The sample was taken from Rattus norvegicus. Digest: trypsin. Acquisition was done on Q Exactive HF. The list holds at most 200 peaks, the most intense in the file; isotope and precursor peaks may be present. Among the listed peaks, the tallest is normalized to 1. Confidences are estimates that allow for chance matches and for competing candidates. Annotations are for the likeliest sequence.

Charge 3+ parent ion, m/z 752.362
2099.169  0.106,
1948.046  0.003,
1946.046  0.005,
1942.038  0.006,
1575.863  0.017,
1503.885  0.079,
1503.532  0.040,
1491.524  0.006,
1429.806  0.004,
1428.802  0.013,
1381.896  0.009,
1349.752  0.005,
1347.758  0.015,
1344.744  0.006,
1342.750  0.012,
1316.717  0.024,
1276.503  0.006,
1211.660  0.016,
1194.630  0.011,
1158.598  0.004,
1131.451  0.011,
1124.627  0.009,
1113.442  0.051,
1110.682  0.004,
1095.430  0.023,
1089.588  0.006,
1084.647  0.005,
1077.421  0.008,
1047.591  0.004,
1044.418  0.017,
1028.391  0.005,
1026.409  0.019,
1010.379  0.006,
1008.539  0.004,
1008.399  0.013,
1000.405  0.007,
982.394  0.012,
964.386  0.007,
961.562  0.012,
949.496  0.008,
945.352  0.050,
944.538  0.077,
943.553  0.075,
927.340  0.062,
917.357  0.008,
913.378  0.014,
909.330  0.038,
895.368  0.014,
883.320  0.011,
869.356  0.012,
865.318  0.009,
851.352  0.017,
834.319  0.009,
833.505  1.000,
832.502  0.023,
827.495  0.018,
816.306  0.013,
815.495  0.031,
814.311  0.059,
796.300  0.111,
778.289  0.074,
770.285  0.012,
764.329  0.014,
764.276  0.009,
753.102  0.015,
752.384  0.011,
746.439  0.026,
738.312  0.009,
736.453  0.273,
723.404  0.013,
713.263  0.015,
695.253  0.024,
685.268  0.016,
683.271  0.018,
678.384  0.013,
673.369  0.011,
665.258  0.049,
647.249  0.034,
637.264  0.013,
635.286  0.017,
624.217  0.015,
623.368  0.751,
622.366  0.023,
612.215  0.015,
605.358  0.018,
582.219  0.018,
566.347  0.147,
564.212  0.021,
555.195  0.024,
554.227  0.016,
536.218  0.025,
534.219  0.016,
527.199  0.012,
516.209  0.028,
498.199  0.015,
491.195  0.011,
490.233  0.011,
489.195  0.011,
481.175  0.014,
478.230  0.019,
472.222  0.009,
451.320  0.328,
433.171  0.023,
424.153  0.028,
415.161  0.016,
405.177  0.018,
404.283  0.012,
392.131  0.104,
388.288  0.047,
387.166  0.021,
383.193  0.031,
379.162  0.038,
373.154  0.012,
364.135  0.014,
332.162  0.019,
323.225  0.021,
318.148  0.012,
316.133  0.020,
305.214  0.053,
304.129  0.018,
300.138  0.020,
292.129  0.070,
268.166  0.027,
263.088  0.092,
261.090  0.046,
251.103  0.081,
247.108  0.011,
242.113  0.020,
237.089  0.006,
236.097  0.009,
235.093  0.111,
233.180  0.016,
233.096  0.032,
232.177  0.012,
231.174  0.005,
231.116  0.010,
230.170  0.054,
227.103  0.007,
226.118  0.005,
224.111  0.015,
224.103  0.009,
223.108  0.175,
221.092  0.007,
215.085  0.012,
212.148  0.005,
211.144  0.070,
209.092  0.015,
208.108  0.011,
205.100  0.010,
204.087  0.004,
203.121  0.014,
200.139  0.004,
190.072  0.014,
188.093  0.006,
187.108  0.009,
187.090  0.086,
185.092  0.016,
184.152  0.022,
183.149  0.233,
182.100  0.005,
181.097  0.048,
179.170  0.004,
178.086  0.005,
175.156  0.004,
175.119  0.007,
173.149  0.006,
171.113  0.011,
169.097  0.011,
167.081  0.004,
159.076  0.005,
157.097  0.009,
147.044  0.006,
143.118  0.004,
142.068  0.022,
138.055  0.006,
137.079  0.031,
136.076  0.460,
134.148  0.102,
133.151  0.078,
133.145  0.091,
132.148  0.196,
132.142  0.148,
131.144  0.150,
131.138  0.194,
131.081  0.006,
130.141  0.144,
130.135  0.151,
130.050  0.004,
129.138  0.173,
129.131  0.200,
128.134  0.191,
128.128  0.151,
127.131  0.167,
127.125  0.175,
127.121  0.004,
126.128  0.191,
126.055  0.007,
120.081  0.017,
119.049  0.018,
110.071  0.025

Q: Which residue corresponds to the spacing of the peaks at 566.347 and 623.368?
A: Gap of 57.021 observed, consistent with residue mass 57.021 for glycine (G).

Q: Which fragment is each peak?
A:
m/z 451.320: y1
m/z 566.347: y2
m/z 623.368: y3
m/z 736.453: y4
m/z 833.505: y5
m/z 961.562: y6
m/z 1124.627: y7
m/z 1211.660: y8
m/z 263.088: b2
m/z 392.131: b3
m/z 555.195: b4
m/z 612.215: b5
m/z 713.263: b6
m/z 814.311: b7
m/z 945.352: b8
m/z 1044.418: b9
m/z 1131.451: b10
m/z 605.358: y3-H2O
m/z 815.495: y5-H2O
m/z 943.553: y6-H2O
m/z 944.538: y6-NH3
m/z 1194.630: y8-NH3
m/z 695.253: b6-H2O
m/z 796.300: b7-H2O
m/z 927.340: b8-H2O
m/z 1026.409: b9-H2O
m/z 1113.442: b10-H2O
m/z 1276.503: b11-H2O
m/z 235.093: a2
m/z 364.135: a3
m/z 527.199: a4
m/z 685.268: a6
m/z 917.357: a8
m/z 131.081: int. GT-CO
m/z 143.118: int. LG-CO
m/z 159.076: int. GT
m/z 169.097: int. VS-H2O
m/z 171.113: int. LG
m/z 183.149: int. PL-CO
m/z 187.108: int. VS
m/z 203.121: int. MV-CO
m/z 205.100: int. TM-CO
m/z 211.144: int. PL
m/z 215.085: int. TM-H2O
m/z 221.092: int. YG
m/z 223.108: int. SY-CO
m/z 226.118: int. QP
m/z 231.116: int. MV
m/z 233.096: int. TM
m/z 251.103: int. SY
m/z 261.090: int. ME
m/z 268.166: int. PLG
m/z 292.129: int. YQ
m/z 300.138: int. MVS-H2O
m/z 318.148: int. MVS
m/z 332.162: int. TMV
m/z 379.162: int. SYQ
m/z 383.193: int. PLGD
m/z 424.153: int. MEY
m/z 478.230: int. VSYQ
m/z 481.175: int. MEYG
m/z 136.076: Y immonium
m/z 305.214: tag ion
m/z 126.128: tag reporter
m/z 127.121: tag reporter
m/z 127.125: tag reporter
m/z 127.131: tag reporter
m/z 128.128: tag reporter
m/z 128.134: tag reporter
m/z 129.131: tag reporter
m/z 129.138: tag reporter
m/z 130.135: tag reporter
m/z 130.141: tag reporter
m/z 131.138: tag reporter
m/z 131.144: tag reporter
m/z 132.142: tag reporter
m/z 132.148: tag reporter
m/z 133.145: tag reporter
m/z 133.151: tag reporter
m/z 134.148: tag reporter
m/z 137.079: Y immonium M+1
m/z 184.152: int. PL-CO M+1
m/z 212.148: int. PL M+1
m/z 224.111: int. SY-CO M+1
m/z 236.097: a2 M+1

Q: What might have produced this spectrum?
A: MMEYGTTMVSYQPLGDK(tmtpro)
Match confidence: 0.99

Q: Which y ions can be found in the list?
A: y1, y2, y3, y4, y5, y6, y7 and y8.

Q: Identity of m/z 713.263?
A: The m/z 713.263 peak is b6, meaning the first 6 residues (MMEYGT), charge 1+.